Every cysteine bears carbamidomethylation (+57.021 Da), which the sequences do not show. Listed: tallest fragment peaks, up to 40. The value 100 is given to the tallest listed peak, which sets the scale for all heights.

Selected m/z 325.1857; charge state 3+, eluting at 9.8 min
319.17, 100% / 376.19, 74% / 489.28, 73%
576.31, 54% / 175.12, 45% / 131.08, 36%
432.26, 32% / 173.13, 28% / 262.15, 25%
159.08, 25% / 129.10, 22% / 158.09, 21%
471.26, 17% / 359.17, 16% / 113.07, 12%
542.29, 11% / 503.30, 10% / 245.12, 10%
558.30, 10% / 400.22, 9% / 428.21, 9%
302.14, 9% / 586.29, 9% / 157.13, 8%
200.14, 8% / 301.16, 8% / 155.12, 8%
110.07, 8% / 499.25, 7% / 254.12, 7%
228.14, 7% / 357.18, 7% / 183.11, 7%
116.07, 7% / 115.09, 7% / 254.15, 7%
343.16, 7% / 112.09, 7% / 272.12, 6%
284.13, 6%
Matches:
1) AKEAAALGSR 0.99
Calculated monoisotopic mass: 972.5352 Da | Precursor mass error: +0.0 ppm | Bonds covered: 7 of 9 | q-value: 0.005 | From protein: V-type proton ATPase subunit G 1 (ATP6V1G1, O75348) | Residues: 57-66 | Protein's organism: Homo sapiens
Annotation:
| m/z | ion |
|---|---|
| 319.17 | y3 |
| 175.12 | y1 |
| 432.26 | y4 |
| 262.15 | y2 |
| 158.09 | y1-NH3 |
| 471.26 | b5 |
| 542.29 | b6 |
| 503.30 | y5 |
| 245.12 | y2-NH3 |
| 400.22 | b4 |
| 302.14 | y3-NH3 |
| 200.14 | b2 |
| 301.16 | y3-H2O |
| 183.11 | b2-NH3 |
| 343.16 | internal-EAAA |
| 112.09 | imm R-NH3 |
| 272.12 | internal-EAA |

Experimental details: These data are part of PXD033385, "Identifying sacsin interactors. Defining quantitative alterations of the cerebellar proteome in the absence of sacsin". The study covers Homo sapiens and Mus musculus. The sample: strain: SH-SY5Y; material: SH-SY5Y cells differentiated into neurons; genotype: wild type; treatment: anti-sacsin immunoprecipitation; extract: sacsin immunoprecipitation eluate; method: Q Exactive HF. Proteolytic enzyme: trypsin. Peptides were fragmented with HCD.